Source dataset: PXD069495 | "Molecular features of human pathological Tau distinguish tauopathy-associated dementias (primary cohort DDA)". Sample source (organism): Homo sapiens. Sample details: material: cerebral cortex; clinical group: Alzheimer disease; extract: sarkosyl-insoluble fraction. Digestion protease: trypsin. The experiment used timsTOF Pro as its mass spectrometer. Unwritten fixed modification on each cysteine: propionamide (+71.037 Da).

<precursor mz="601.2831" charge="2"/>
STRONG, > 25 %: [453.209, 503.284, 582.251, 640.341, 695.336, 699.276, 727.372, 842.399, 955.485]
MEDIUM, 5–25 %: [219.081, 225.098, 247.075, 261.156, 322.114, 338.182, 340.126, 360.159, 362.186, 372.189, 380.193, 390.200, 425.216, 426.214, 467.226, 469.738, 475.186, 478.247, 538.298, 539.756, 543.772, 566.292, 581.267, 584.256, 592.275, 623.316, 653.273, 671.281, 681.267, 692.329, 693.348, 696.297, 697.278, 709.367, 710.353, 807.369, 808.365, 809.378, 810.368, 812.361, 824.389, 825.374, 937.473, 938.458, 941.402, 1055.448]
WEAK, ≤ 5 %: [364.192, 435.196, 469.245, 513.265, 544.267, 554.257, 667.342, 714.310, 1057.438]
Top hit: DMLDSHLENK (0.99)
Modified residues: none; Theoretical neutral mass: 1200.5445 Da; Precursor error: +6.0 ppm; Explained intensity: 72%; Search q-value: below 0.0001; Protein match: NIF3-like protein 1 (NIF3L1, Q9GZT8); Organism: Homo sapiens; Observed mass: 1200.552 Da; Residues whose order the peaks leave open: none
Labelled peaks:
* 261.16 = y2+ +NK
* 390.20 = y3+ +E
* 503.28 = y4+ +L
* 640.34 = y5+ +H
* 727.37 = y6+ +S
* 364.19 = y6++
* 842.40 = y7+ +D
* 955.49 = y8+ +L
* 478.25 = y8++
* 543.77 = y9++ +M
* 247.08 = b2+ +DM
* 360.16 = b3+ +L
* 475.19 = b4+ +D
* 699.28 = b6+ +SH
* 812.36 = b7+ +L
* 941.40 = b8+ +E
* 1055.45 = b9+ +N
* 372.19 = y3-H2O+
* 623.32 = y5-NH3+
* 709.37 = y6-H2O+
* 710.35 = y6-NH3+
* 824.39 = y7-H2O+
* 825.37 = y7-NH3+
* 937.47 = y8-H2O+
* 938.46 = y8-NH3+
* 469.25 = y8-H2O++
* 469.74 = y8-NH3++
* 681.27 = b6-H2O+
* 219.08 = a2+
* 671.28 = a6+
* 592.28 = p-H2O++
* 225.10 = internal SH
* 322.11 = internal DSH-H2O
* 338.18 = internal SHL
* 340.13 = internal DSH
* 380.19 = internal HLE
* 453.21 = internal LDSH
* 467.23 = internal SHLE